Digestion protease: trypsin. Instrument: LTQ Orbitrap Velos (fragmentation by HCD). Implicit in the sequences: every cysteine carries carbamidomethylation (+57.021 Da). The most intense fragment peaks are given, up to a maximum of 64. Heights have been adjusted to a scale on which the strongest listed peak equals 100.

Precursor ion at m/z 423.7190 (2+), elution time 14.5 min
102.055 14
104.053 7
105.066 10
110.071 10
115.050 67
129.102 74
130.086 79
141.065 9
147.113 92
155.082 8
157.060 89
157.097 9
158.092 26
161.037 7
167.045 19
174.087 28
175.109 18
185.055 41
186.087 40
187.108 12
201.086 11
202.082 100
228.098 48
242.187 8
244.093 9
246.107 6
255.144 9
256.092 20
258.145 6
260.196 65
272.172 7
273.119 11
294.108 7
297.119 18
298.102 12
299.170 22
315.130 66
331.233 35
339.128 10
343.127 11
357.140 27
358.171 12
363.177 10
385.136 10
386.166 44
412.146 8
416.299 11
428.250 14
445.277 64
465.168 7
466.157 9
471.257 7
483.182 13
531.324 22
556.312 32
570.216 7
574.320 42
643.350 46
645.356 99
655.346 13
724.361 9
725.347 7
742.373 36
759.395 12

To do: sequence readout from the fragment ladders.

The uncharged mass of the precursor at m/z 423.7190 (2+) is 845.423 Da.

Start at 19.018 (water plus a proton) and follow the y series from the C-terminus:
y1 147.113: +128.095 = K
y2 260.196: +113.083 = L/I
y3 331.233: +71.037 = A
y4 445.277: +114.044 = N
y5 574.320: +129.043 = E
y6 645.356: +71.036 = A
y7 759.395: +114.039 = N
Subtracting the last y ion from MH+: 87.04 = S

Stepping through the b ions from the N-terminus, beginning from a proton (1.007):
b2 202.082: +201.075 = maybe N + S; order not shown
b3 273.119: +71.037 = A

The spectrum matches SNAENALK, whose calculated mass is 845.424 Da. Note that the steps do not separate L from I.

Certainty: secure, 99%
Fragment annotation: 202.08 (b2) | 645.36 (y6) | 147.11 (y1) | 130.09 (y1-NH3) | 129.10 (y1-H2O) | 315.13 (int. NAE) | 260.20 (y2) | 445.28 (y4) | 386.17 (int. AENA) | 574.32 (y5) | 185.06 (b2-NH3) | 186.09 (int. NA) | 742.37 (y7-NH3) | 331.23 (y3) | 556.31 (y5-H2O) | 174.09 (a2) | 158.09 (int. NA-CO) | 299.17 (int. NAL) | 256.09 (b3-NH3) | 297.12 (int. NAE-H2O) | 428.25 (y4-NH3) | 102.06 (immonium E) | 759.40 (y7) | 201.09 (int. AE) | 273.12 (b3) | 385.14 (b4-NH3) | 244.09 (int. EN) | 242.19 (y2-H2O) | 570.22 (b6-NH3)